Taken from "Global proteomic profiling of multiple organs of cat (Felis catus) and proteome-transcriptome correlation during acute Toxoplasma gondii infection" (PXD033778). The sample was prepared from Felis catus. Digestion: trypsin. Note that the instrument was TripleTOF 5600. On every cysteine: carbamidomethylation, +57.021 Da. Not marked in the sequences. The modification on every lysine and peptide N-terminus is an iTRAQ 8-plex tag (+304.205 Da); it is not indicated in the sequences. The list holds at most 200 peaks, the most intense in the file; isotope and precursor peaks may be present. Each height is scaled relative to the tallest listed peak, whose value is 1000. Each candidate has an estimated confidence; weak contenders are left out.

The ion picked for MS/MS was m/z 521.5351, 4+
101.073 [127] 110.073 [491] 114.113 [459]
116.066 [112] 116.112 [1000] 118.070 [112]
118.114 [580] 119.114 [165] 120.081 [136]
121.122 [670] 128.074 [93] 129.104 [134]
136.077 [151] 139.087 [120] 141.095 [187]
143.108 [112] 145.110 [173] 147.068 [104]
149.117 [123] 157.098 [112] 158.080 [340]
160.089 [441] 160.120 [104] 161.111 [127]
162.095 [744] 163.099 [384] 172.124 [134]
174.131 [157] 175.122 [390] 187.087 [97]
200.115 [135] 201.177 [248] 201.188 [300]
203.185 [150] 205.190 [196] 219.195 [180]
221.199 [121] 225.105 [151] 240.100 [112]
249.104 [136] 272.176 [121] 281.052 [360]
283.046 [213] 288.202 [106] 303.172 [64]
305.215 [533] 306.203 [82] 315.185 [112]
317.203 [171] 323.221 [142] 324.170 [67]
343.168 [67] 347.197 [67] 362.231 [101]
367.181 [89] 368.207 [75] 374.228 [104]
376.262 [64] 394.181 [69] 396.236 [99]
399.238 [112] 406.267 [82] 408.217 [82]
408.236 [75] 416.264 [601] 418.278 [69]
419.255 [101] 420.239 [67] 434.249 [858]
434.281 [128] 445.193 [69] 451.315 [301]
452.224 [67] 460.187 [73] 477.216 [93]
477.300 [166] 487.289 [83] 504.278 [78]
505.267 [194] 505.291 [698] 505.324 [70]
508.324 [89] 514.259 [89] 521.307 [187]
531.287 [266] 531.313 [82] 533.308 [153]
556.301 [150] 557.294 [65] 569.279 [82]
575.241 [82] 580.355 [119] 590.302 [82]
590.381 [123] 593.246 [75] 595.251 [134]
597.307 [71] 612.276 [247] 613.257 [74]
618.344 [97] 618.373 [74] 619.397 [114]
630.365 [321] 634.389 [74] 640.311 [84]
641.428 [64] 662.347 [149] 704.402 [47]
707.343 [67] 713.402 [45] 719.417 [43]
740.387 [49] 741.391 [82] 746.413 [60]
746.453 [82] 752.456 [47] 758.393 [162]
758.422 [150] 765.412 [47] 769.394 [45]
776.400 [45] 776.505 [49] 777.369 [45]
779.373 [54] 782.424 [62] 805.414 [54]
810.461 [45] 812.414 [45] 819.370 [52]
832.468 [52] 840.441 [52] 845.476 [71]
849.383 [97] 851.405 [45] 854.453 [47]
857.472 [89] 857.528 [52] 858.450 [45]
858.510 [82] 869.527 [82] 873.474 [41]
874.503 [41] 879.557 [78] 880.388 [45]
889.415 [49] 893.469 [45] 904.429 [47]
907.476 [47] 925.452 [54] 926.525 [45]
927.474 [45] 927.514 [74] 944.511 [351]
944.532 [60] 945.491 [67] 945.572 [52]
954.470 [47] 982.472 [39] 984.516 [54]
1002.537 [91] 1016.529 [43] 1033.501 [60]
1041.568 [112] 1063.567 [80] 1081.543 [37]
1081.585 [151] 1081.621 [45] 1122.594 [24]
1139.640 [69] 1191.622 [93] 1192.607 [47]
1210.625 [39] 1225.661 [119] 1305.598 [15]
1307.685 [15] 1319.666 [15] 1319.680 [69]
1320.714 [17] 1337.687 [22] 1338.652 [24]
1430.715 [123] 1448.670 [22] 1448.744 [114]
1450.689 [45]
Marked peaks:
175.122  y1 +R
288.202  y2 +L
416.264  y3 +Q
531.287  y4 +D
630.365  y5 +V
758.422  y6 +Q
857.472  y7 +V
944.511  y8 +S
1081.585  y9 +H
1337.687  y11 +QQ
434.249  b1 +E
505.291  b2 +A
618.373  b3 +L
874.503  b5 +QQ
1002.537  b6 +Q
399.238  y3-NH3
514.259  y4-NH3
741.391  y6-NH3
840.441  y7-NH3
420.239  y7-H2O(2+)
927.474  y8-NH3
1063.567  y9-H2O
1191.622  y10-H2O
1192.607  y10-NH3
1319.680  y11-H2O
1448.744  y12-NH3
487.289  b2-H2O
1122.594  b7-NH3
1307.685  b9-H2O
406.267  a1
477.300  a2
590.381  a3
394.181  int QQH
452.224  int QHSV
110.073  immonium H
114.113  reporter
116.112  reporter
118.114  reporter
119.114  reporter
121.122  reporter
Leading candidate: EALQQQHSVQVDQLR
P(correct): 0.99
Matched intensity: 37%
Cleavages seen: 14 of 14
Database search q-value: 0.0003
Source protein: NF-kappa-B essential modulator (IKBKG, A0ABI7VT72)
Position in protein: 189-203
Precursor neutral mass: 2082.111 Da